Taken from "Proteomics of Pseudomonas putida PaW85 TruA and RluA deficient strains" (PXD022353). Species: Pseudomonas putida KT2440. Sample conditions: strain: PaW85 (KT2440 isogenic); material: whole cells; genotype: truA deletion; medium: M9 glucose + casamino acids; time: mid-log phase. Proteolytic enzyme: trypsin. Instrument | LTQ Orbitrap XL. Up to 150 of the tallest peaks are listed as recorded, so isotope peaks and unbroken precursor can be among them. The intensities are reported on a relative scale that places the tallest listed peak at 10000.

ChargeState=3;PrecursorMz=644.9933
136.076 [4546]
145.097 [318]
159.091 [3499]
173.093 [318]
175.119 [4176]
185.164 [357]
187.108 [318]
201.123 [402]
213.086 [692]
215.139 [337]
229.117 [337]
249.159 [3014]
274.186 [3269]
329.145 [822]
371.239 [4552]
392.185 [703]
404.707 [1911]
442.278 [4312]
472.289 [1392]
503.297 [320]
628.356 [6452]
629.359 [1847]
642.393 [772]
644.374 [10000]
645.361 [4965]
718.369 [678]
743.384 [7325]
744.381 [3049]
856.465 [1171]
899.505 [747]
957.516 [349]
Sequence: YIDVNLEETLDWAPVR
Match probability: 0.99
Next best: nothing close
Molecular formula: C88H133N21O28
Calculated mass: 1931.9629 Da
Precursor mass error: -2.5 ppm
Bond coverage: 10 of 15
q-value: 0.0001
Protein: Ribonucleoside-diphosphate reductase (nrdA, Q88NM8)
Residues whose order the peaks leave open: Y1-D3, V4-L6
Assigned peaks:
| m/z | ion |
|---|---|
| 136.076 | Imm-Y |
| 159.091 | Imm-W |
| 175.119 | y1 |
| 201.123 | int ID-CO |
| 215.139 | int TL |
| 229.117 | int ID |
| 249.159 | a2 |
| 274.186 | y2 |
| 329.145 | int DVN |
| 371.239 | y3 |
| 392.185 | b3 |
| 442.278 | y4 |
| 628.356 | y5 |
| 629.359 | y5 iso1 |
| 718.369 | b6 |
| 743.384 | y6 |
| 744.381 | y6 iso1 |
| 856.465 | y7 |
| 957.516 | y8 |